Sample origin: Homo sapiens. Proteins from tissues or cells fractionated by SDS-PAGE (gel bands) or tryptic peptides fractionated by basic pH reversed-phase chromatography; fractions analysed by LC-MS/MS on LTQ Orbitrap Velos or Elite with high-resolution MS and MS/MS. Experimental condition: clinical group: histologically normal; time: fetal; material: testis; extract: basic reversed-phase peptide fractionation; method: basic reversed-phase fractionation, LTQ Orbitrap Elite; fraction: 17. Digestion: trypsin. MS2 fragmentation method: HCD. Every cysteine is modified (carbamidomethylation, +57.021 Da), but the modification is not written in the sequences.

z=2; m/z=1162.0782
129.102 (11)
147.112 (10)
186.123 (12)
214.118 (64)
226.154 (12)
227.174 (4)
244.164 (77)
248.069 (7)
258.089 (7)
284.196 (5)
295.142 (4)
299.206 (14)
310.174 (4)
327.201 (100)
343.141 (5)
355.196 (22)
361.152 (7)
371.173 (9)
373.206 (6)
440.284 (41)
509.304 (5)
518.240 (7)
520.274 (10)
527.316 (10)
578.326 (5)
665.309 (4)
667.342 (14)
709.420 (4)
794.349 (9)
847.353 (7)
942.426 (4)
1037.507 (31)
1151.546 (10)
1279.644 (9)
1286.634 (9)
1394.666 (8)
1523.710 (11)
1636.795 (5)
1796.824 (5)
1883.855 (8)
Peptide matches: {"[Carbamyl]-GLLLSCIEDKNPCIFFEPK": "99%"}
Mods: carbamylation on the N-terminus | Chemical formula: C104H163N25O31S2 | Precursor error: +1.3 ppm | Explained intensity: 96% | Bonds covered: 15 of 18 | Source protein: 2-oxoisovalerate dehydrogenase subunit beta, mitochondrial (BCKDHB, P21953) | Residues: 223-241 | Residues the ladder does not order: G1-L2, P12-I14
Annotated peaks:
129.10	y1-H2O
147.11	y1
186.12	a2
214.12	b2
226.15	y2-H2O
227.17	int LL
244.16	y2
248.07	int SC
258.09	int PC
295.14	int FF
299.21	a3
327.20	b3
343.14	int LSC-H2O
355.20	y3-H2O
361.15	int LSC
371.17	int PCI
373.21	y3
440.28	b4
509.30	b5-H2O
518.24	int PCIF
520.27	y4
527.32	b5
665.31	int PCIFF
667.34	y5
794.35	int PCIFFE
942.43	y15++
1037.51	y8
1151.55	y9
1279.64	y10
1286.63	b11
1394.67	y11
1523.71	y12
1636.80	y13
1796.82	y14
1883.86	y15